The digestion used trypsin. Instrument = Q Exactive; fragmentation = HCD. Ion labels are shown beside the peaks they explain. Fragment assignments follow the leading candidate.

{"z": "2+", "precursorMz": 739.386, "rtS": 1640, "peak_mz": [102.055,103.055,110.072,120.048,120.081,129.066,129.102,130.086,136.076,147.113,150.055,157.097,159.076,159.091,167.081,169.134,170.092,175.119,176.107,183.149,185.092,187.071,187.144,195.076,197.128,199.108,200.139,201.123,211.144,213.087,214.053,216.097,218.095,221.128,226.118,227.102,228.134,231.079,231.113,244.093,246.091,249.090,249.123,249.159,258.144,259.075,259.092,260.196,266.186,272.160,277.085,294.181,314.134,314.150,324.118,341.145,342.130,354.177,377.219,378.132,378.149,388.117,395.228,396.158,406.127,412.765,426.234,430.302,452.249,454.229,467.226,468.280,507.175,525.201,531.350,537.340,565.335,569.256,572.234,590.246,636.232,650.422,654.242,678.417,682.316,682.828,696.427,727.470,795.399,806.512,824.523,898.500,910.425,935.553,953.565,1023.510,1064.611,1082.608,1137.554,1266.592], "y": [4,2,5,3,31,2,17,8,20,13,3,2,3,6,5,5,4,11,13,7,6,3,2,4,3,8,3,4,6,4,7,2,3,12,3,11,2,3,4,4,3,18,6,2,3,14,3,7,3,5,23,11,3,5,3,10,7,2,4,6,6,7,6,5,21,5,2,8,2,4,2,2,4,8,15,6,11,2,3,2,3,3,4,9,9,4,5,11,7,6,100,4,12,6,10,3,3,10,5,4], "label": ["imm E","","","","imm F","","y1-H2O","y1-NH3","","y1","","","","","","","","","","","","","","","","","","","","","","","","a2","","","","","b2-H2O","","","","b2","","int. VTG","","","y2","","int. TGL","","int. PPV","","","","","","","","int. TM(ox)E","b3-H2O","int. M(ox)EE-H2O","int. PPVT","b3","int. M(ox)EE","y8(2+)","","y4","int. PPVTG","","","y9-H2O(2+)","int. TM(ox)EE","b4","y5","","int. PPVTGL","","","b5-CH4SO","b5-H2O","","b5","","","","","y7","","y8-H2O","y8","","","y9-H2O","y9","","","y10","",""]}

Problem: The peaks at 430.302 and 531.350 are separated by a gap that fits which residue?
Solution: Gap of 101.048 observed, consistent with residue mass 101.048 for threonine (T).

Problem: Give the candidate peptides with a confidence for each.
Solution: FTM(ox)EEPPVTGLLK
Reliability: 0.99